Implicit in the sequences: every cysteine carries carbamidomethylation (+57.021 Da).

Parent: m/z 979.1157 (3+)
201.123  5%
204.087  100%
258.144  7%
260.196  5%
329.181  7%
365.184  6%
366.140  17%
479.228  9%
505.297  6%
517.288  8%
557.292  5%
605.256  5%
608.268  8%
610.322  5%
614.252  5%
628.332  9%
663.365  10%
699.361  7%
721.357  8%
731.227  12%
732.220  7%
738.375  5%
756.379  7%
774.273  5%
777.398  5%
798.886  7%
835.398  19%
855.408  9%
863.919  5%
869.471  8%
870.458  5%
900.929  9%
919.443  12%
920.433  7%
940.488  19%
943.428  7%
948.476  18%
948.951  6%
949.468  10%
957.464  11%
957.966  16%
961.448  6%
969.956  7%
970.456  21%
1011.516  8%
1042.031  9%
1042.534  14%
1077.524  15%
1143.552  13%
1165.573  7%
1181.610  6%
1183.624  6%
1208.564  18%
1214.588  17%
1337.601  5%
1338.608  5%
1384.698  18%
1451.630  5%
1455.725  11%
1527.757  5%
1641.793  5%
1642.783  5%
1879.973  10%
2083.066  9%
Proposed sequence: LSGLADAAGLAYN[Glycan:HexNAc2Hex4]GTSGTLK via the M+1 peak - 90%
Elemental formula: C121H200N24O59
Cleavages seen: 11 of 19
From protein: Dipeptidyl peptidase 2 (NEMVEDRAFT_v1g84126, A7RK54)
Organism: Nematostella vectensis
Order taken from the database: L1-S2, L4-D6, A11-Y12, G14-T15, S16-T18, L19-K20
Peaks accounted for: 204.087 is oxonium HexNAc; 366.140 is oxonium HexHexNAc; 1042.534 is Y1^2+ iso1; 1143.552 is Y2^2+; 1879.973 is Y0; 663.365 is y7; 2083.066 is Y1; 1042.031 is Y1^2+; 628.332 is b7; 869.471 is b10; 1011.516 is y10; 258.144 is b3; 756.379 is b9; 329.181 is internal-SGLA; 699.361 is b8; 505.297 is y5; 1181.610 is y12; 260.196 is y2; 201.123 is b2; 738.375 is b9-H2O; 610.322 is b7-H2O; 777.398 is y8; 557.292 is b6

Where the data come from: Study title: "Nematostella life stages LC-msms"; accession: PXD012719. This one is from Nematostella vectensis. Enzyme used for proteolysis: trypsin. Spectra were acquired by HCD fragmentation; the instrument was Q Exactive.